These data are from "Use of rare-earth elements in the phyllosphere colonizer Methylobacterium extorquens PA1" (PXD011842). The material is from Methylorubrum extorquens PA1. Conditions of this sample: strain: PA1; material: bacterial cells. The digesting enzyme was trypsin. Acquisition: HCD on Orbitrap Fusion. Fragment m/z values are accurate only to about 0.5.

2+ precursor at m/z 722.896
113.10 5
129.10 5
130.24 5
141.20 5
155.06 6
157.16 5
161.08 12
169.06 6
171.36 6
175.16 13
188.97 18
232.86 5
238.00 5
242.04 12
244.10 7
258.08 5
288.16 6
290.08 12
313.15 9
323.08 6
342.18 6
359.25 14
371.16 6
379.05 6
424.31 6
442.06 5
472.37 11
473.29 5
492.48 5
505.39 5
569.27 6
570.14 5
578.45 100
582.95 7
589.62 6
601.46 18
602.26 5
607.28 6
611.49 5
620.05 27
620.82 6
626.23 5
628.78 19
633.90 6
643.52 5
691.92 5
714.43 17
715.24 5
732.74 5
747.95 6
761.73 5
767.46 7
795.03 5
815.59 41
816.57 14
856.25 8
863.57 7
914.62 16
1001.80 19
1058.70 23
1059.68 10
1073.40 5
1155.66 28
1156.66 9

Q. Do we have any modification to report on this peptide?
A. No modification to report.

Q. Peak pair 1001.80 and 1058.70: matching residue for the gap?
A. The two peaks differ by 56.90; this matches glycine (G), residue mass 57.02.

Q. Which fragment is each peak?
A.
175.16 → y1
288.16 → y2
359.25 → y3
472.37 → y4
601.46 → y5
815.59 → y7
914.62 → y8
1001.80 → y9
1058.70 → y10
1155.66 → y11
578.45 → y11(2+)
628.78 → y12(2+)
188.97 → b2
290.08 → b3
157.16 → y1-H2O
342.18 → y3-NH3
620.05 → y12-H2O(2+)
161.08 → a2
602.26 → y5 M+1
816.57 → y7 M+1
1059.68 → y10 M+1
1156.66 → y11 M+1

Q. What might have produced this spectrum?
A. GMTPGSVTLEIALR
Conf.: near certain, 99%

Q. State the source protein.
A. DNA topoisomerase 1 (topA, A0AAX3WAC4), residues 704 to 717.

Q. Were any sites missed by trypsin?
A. Zero missed sites.

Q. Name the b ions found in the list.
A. b2 and b3.

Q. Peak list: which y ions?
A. y1, y2, y3, y4, y5, y7, y8, y9, y10, y11 and y12.